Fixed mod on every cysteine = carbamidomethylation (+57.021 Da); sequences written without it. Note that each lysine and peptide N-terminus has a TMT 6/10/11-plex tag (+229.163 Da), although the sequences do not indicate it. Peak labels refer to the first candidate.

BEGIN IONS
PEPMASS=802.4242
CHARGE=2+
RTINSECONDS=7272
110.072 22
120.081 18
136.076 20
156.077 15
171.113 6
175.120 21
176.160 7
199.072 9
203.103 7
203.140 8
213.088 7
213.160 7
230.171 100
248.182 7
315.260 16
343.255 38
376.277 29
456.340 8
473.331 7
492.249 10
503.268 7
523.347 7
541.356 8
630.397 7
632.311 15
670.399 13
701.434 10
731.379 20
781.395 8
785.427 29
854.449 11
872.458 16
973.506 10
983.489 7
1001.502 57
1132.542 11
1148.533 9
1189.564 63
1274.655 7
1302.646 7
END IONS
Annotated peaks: 203.14 [y2] | 343.26 [b1] | 541.36 [b3] | 670.40 [b4] | 785.43 [b5] | 872.46 [b6] | 1001.50 [b7] | 1132.54 [b8] | 1189.56 [b9] | 1302.65 [b10] | 523.35 [b3-H2O] | 854.45 [b6-H2O] | 983.49 [b7-H2O] | 315.26 [a1] | 973.51 [a7] | 1274.66 [a10] | 171.11 [internal GL] | 213.16 [internal LV] | 230.17 [whole tag]
Rank 1: LPTEDSEMGLVLA
Match confidence: high
Formula: C67[13C]4H119N14[15N]O24S
Theoretical neutral mass: 1602.8378 Da
Precursor mass error: -2.4 ppm
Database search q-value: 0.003
Protein match: NADH-cytochrome b5 reductase 2 (MCR1, P36060)
Taxon: Saccharomyces cerevisiae
Specificity: one end was not made by the enzyme

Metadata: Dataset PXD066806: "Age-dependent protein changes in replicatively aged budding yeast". The sample analysed here came from Saccharomyces cerevisiae. Recorded for this sample: strain: BY4743 (diploid); material: isolated nuclei. Proteins were digested with trypsin. Instrument: Q Exactive.